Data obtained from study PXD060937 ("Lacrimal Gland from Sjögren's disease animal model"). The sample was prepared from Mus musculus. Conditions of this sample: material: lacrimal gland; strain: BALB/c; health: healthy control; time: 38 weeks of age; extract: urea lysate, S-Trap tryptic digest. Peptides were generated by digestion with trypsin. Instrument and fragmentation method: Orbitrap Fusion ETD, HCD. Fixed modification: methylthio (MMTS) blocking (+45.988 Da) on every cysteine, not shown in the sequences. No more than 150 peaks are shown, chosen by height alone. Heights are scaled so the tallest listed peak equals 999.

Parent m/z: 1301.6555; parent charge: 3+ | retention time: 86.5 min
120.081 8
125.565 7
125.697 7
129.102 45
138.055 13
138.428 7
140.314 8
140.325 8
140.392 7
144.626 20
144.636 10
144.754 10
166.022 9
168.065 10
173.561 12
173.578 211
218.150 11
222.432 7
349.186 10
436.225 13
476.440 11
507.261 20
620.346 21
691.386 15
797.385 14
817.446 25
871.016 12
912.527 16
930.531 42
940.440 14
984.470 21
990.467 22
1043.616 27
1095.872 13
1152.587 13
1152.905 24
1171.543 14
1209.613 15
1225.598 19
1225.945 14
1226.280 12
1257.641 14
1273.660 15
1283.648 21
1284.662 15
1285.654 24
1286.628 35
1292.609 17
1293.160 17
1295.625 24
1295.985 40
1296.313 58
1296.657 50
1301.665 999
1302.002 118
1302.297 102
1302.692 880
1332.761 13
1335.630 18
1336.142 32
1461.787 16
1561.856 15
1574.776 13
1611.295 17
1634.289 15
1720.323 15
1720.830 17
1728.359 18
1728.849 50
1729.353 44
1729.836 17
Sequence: YGVKPHDIFEANDLFENTNHTQVQSTLLALASMAK (confidence 0.90)
Mods: none
Matched intensity: 15%
Bonds covered: 14 of 34
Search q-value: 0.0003
Source protein: Calponin-1 (Cnn1, Q08091)
Residues: 98-132
Neutral mass: 3901.945 Da
Stretches of unproven order: Y1-K4, P5-H6, I8-A11, N12-L14, F15-H20, T21-Q22, Q24-L28, A34-K35
Fragment ions:
- 218.150: y2 +AK
- 349.186: y3 +M
- 436.225: y4 +S
- 507.261: y5 +A
- 620.346: y6 +L
- 691.386: y7 +A
- 1332.761: y13
- 1561.856: y15 +TQ
- 1152.587: y21++
- 1611.295: y29++
- 1728.359: y31++ +PH
- 797.385: b7
- 1257.641: b11
- 1171.543: b20++
- 1335.630: b23++ +TQV
- 129.102: y1-H2O
- 1728.849: b15-H2O
- 1295.625: p-H2O+++
- 1295.985: p-NH3+++
- 120.081: immonium F
- 1296.313: p-NH3+++ isotope
- 1296.657: p-NH3+++ 2nd isotope
- 1336.142: b23++ isotope